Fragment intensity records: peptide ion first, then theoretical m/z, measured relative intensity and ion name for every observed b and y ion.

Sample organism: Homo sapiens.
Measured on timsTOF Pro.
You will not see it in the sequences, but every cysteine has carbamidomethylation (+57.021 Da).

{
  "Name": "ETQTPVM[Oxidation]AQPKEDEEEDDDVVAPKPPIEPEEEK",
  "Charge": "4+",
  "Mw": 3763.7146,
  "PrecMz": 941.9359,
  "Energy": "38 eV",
  "ms2": [[231.098, 599, "b2"], [276.155, 335, "y2"], [359.156, 329, "b3"], [405.198, 387, "y3"], [460.204, 458, "b4"], [534.241, 258, "y4"], [534.266, 297, "y9 2+"], [557.257, 303, "b5"], [631.293, 290, "y5"], [646.840, 561, "y11 2+"], [682.359, 999, "y12 2+"], [731.893, 361, "y13 2+"], [760.336, 284, "y6"], [781.427, 406, "y14 2+"], [874.398, 329, "b8"], [970.473, 148, "y8"], [1002.456, 206, "b9"], [1018.489, 348, "y18 2+"], [1067.526, 239, "y9"], [1083.010, 174, "y19 2+"], [1147.531, 316, "y20 2+"], [1292.673, 271, "y11"], [1363.710, 71, "y12"], [1382.140, 219, "y24 2+"], [1481.688, 161, "y26 2+"]]
}

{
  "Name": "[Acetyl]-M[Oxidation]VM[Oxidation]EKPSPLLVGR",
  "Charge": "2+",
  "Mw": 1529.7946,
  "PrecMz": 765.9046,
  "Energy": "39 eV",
  "ms2": [[289.122, 424, "b2"], [331.209, 229, "y3"], [436.157, 295, "b3"], [444.293, 140, "y4"], [565.200, 203, "b4"], [654.430, 147, "y6"], [693.295, 284, "b5"], [741.462, 243, "y7"], [790.347, 114, "b6"], [838.515, 999, "y8"], [966.609, 240, "y9"], [1095.652, 41, "y10"], [1200.600, 96, "b10"], [1242.688, 52, "y11"]]
}

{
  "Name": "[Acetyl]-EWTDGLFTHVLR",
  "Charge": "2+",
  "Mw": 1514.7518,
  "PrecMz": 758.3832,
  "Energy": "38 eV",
  "ms2": [[288.203, 464, "y2"], [358.140, 792, "b2"], [387.271, 578, "y3"], [459.187, 421, "b3"], [524.330, 271, "y4"], [574.214, 528, "b4"], [625.378, 742, "y5"], [631.236, 392, "b5"], [744.320, 321, "b6"], [772.446, 999, "y6"], [885.531, 328, "y7"], [942.552, 378, "y8"], [1057.579, 599, "y9"], [1158.627, 471, "y10"], [1228.563, 435, "b10"]]
}

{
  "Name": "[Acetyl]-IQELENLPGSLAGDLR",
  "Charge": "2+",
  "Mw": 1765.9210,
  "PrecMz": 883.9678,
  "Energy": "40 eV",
  "ms2": [[284.160, 476, "b2"], [288.203, 412, "y2"], [403.230, 55, "y3"], [413.203, 748, "b3"], [460.251, 200, "y4"], [526.287, 383, "b4"], [531.289, 315, "y5"], [644.373, 157, "y6"], [655.330, 310, "b5"], [731.405, 234, "y7"], [769.373, 336, "b6"], [788.426, 47, "y8"], [882.457, 659, "b7"], [885.479, 999, "y9"], [979.509, 89, "b8"], [998.563, 221, "y10"], [1112.606, 264, "y11"], [1241.648, 166, "y12"], [1354.733, 217, "y13"]]
}

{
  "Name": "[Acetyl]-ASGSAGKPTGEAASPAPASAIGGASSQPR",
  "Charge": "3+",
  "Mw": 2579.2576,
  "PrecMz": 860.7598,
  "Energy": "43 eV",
  "ms2": [[258.108, 421, "b3"], [272.172, 617, "y2"], [345.140, 375, "b4"], [400.230, 195, "y3"], [416.178, 500, "b5"], [473.199, 382, "b6"], [487.262, 718, "y4"], [493.233, 460, "b11 2+"], [574.294, 312, "y5"], [599.812, 999, "y13 2+"], [601.294, 375, "b7"], [607.786, 702, "b14 2+"], [635.331, 94, "y14 2+"], [645.331, 421, "y6"], [656.312, 234, "b15 2+"], [683.857, 531, "y15 2+"], [691.831, 375, "b16 2+"], [702.353, 460, "y7"], [727.373, 203, "y16 2+"], [759.374, 671, "y8"], [798.410, 78, "y18 2+"], [799.394, 367, "b9"], [819.392, 406, "b19 2+"], [862.932, 94, "y19 2+"], [872.458, 437, "y9"], [911.453, 265, "b21 2+"], [943.496, 367, "y10"], [968.474, 101, "b23 2+"], [985.458, 336, "b11"], [1030.528, 382, "y11"], [1056.496, 203, "b12"], [1101.565, 94, "y12"], [1127.533, 507, "b13"], [1198.617, 375, "y13"], [1214.565, 406, "b14"], [1366.707, 109, "y15"], [1382.655, 94, "b16"]]
}